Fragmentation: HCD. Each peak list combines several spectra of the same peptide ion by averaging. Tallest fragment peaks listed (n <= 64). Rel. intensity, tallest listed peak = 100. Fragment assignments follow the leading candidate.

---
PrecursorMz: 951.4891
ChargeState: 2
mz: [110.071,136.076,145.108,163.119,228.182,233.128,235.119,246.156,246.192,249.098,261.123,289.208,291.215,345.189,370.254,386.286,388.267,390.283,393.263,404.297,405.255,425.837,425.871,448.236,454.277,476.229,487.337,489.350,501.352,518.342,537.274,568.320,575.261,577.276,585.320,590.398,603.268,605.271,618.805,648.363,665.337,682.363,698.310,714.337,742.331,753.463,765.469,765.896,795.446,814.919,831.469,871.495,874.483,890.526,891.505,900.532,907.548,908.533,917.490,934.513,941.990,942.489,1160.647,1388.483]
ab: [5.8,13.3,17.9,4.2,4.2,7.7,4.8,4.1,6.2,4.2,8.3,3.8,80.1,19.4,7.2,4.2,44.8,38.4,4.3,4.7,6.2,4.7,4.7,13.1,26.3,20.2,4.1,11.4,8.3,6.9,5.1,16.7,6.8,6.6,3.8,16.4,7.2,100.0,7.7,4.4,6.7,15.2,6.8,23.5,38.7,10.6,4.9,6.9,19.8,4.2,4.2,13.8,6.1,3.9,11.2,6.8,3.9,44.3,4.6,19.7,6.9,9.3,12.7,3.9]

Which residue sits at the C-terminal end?
K, lysine.

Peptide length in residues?
Length: 13 residues.

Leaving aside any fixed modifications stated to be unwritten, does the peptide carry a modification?
Yes (an iTRAQ 4-plex tag on the N-terminus and an iTRAQ 4-plex tag on K13).

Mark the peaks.
110.071: H immonium, 136.076: Y immonium, 145.108: whole tag, 233.128: PY-28 internal, 235.119: HP internal, 246.156: a1, 261.123: PY internal, 291.215: y1, 345.189: b2, 390.283: y2, 448.236: a3, 476.229: b3, 489.350: y3, 575.261: b8^2+, 577.276: a4, 590.398: y4, 605.271: b4, 698.310: b10-18^2+, 714.337: a5, 742.331: b5, 753.463: y5, 814.919: y12^2+, 900.532: y6, 942.489: precursor-18^2+, 1160.647: y8

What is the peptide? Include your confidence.
[iTRAQ4plex]-EAMEHPYFYTVVK[iTRAQ4plex]
P(correct): 0.99

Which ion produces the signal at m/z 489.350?
The annotation at m/z 489.350 is y3, which stands for the last 3 residues (VVK), charge 1+.